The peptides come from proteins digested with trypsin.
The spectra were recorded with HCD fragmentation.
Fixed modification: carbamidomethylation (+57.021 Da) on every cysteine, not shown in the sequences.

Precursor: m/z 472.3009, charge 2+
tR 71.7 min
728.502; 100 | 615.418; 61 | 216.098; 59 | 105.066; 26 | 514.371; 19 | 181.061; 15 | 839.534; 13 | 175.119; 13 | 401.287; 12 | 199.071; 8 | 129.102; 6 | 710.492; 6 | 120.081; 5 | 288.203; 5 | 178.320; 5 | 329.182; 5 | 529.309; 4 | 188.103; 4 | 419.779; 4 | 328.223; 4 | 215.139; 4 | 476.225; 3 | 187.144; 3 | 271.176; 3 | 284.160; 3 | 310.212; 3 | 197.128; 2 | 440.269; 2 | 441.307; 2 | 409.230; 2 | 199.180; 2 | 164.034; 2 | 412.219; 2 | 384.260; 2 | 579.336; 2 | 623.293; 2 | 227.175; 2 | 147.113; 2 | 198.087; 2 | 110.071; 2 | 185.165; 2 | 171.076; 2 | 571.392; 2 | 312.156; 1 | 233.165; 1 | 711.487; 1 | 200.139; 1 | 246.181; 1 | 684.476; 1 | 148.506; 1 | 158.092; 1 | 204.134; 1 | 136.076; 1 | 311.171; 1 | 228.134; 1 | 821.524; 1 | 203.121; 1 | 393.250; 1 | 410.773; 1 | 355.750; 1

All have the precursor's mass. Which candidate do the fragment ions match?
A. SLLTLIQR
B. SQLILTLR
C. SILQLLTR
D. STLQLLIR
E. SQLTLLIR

Candidate E, SQLTLLIR. How many b and y ions does each candidate match? 1 for A, 6 for B, 1 for C, 4 for D and 8 for E.

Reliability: 0.99
Peak identities: 158.092 is y(1)-NH3+, 175.119 is y(1)+, 187.144 is internal LT-CO, 188.103 is a(2)+, 197.128 is internal LT-H2O, 198.087 is b(2)-H2O+, 199.071 is b(2)-NH3+, 199.180 is internal LL-CO, 215.139 is internal LT, 216.098 is b(2)+, 227.175 is internal LL, 271.176 is y(2)-NH3+, 288.203 is y(2)+, 310.212 is internal LTL-H2O, 311.171 is b(3)-H2O+, 312.156 is b(3)-NH3+, 328.223 is internal LTL, 329.182 is b(3)+, 355.750 is y(6)-H2O++, 384.260 is y(3)-NH3+, 401.287 is y(3)+, 412.219 is b(4)-H2O+, 419.779 is y(7)-H2O++, 441.307 is internal LTLL, 514.371 is y(4)+, 615.418 is y(5)+, 710.492 is y(6)-H2O+, 728.502 is y(6)+, 839.534 is y(7)-NH3+